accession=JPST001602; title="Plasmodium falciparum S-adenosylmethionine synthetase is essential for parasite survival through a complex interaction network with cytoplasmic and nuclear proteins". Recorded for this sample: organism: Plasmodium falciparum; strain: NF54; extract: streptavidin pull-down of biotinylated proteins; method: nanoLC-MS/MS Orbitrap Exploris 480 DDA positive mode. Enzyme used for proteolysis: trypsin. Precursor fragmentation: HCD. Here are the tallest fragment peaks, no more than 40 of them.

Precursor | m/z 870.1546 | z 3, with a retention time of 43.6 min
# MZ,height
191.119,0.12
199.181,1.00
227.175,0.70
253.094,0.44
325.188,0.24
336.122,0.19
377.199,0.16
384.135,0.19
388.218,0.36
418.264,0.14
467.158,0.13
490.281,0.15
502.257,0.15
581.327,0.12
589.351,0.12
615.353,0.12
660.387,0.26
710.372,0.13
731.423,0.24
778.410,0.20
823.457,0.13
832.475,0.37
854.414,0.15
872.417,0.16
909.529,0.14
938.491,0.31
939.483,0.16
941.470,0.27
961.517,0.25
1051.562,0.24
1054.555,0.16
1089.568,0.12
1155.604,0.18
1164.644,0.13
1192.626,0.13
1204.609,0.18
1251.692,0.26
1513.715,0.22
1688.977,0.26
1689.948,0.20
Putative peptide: ILMGYDVKPINISLIDLEYTAVK - good
PTMs: none | Elemental formula: C121H198N26O35S | Theoretical neutral mass: 2607.4234 Da | Precursor mass error: +7.1 ppm | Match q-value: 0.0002 | Neutral mass: 2607.442 Da
Matched peaks: 199.181 [a2]; 227.175 [b2]; 325.188 [int. PIN]; 336.122 [int. GYD]; 418.264 [y4]; 467.158 [int. MGYD]; 581.327 [y5]; 710.372 [y6]; 823.457 [y7]; 938.491 [y8]; 1051.562 [y9]; 1164.644 [y10]; 1251.692 [y11]; 1688.977 [y15]
Likely interfering peptide: LLDNETLYYLNPSGK (2+, m/z 870.45): 388.218 [y4]; 778.410 [y7]; 941.470 [y8]; 1054.555 [y9]; 1155.604 [y10]; 1513.715 [y13]